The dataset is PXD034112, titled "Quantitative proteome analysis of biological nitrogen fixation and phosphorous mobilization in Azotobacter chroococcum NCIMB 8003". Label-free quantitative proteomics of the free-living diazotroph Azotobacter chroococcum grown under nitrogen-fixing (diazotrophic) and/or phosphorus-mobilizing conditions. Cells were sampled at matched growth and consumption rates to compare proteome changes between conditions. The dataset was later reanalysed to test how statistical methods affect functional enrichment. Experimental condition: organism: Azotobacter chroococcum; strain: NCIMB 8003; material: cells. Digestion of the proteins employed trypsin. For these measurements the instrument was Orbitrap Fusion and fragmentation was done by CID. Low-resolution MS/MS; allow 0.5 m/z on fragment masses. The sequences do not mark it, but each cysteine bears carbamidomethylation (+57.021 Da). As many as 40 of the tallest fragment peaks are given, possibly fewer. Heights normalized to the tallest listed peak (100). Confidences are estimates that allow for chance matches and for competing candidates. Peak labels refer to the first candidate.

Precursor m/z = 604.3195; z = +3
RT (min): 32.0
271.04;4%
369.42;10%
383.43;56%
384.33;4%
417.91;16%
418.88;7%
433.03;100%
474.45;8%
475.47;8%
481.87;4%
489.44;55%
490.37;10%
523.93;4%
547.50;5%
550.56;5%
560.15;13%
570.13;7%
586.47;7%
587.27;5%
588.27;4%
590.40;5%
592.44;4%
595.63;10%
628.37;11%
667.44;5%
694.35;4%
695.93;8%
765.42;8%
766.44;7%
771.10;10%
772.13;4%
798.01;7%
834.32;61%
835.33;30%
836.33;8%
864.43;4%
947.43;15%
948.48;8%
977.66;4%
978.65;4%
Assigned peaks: [(271.04, "y2 +HD"), (369.42, "y6²⁺"), (834.32, "y7 +P"), (417.91, "y7²⁺"), (947.43, "y8 +L"), (474.45, "y8²⁺"), (523.93, "y9²⁺ +V"), (592.44, "y10²⁺ +H"), (628.37, "b6"), (765.42, "b7 +H"), (383.43, "b7²⁺"), (864.43, "b8 +V"), (433.03, "b8²⁺"), (977.66, "b9 +L"), (489.44, "b9²⁺"), (771.10, "b14²⁺"), (560.15, "b15³⁺ +H"), (835.33, "y7+i"), (948.48, "y8+i")]
First choice: SRLTVAHVLPEEAHHD
Chance of being right: 0.90
PTMs: none | Elemental formula: C78H123N25O25 | Calculated mass: 1809.9122 Da | Precursor error: +13.5 ppm | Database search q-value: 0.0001 | Measured neutral mass: 1809.937 Da